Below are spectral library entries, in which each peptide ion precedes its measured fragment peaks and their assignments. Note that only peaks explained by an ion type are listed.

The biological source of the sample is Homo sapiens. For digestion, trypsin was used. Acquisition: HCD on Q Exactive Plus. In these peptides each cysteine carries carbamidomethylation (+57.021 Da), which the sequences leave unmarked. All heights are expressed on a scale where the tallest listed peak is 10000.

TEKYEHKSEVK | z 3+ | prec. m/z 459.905
mz:101.108 int:263 imm K
mz:102.056 int:359 imm E
mz:110.072 int:776 imm H
mz:129.102 int:10000 y1-H2O
mz:130.086 int:3005 y1-NH3
mz:136.076 int:243 imm Y
mz:147.113 int:4639 y1
mz:203.103 int:5615 a2
mz:216.134 int:773 KS internal
mz:217.083 int:250 SE internal
mz:231.098 int:2228 b2
mz:240.135 int:831 EK-H2O internal
mz:246.181 int:3840 y2
mz:258.145 int:215 EK internal
mz:266.163 int:718 HK internal
mz:295.679 int:205 y5 2+
mz:364.209 int:803 y6 2+
mz:420.217 int:217 y7-NH3 2+
mz:444.245 int:286 y4-H2O
mz:445.232 int:359 y4-NH3
mz:453.902 int:1035 prec-H2O 3+
mz:462.254 int:1643 y4
mz:510.262 int:992 y8 2+
mz:558.265 int:1228 KYEH internal
mz:565.305 int:280 y9-H2O 2+
mz:565.796 int:610 y9-NH3 2+
mz:566.767 int:596 b9 2+
mz:567.269 int:671 b9 2+ isotope
mz:574.309 int:3433 y9 2+
mz:590.351 int:929 y5
mz:616.298 int:304 b10 2+
mz:638.833 int:796 y10 2+
mz:788.362 int:278 b6
mz:856.445 int:341 y7
Reliability: 0.99

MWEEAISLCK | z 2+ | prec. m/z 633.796
mz:102.055 int:1936 imm E
mz:104.053 int:6694 imm M
mz:129.102 int:3879 y1-H2O
mz:130.086 int:1223 y1-NH3
mz:133.043 int:1193 imm C(cam)
mz:147.112 int:1986 y1
mz:157.133 int:721 AI-CO internal
mz:159.091 int:3665 imm W
mz:173.092 int:1036 EA-CO internal
mz:173.128 int:392 IS-CO internal
mz:183.112 int:355 IS-H2O internal
mz:185.130 int:359 AI internal
mz:201.086 int:768 EA internal
mz:201.123 int:706 IS internal
mz:274.124 int:280 LC internal
mz:290.132 int:10000 a2
mz:307.143 int:3418 y2
mz:316.128 int:1257 WE internal
mz:318.126 int:4871 b2
mz:330.130 int:799 EEA internal
mz:420.226 int:990 y3
mz:447.167 int:958 b3
mz:507.259 int:2949 y4
mz:620.346 int:1302 y5
mz:691.375 int:1978 y6
mz:802.412 int:346 y7-H2O
mz:820.421 int:2419 y7
mz:931.444 int:859 y8-H2O
mz:932.435 int:337 y8-NH3
mz:949.463 int:4819 y8
Reliability: 0.99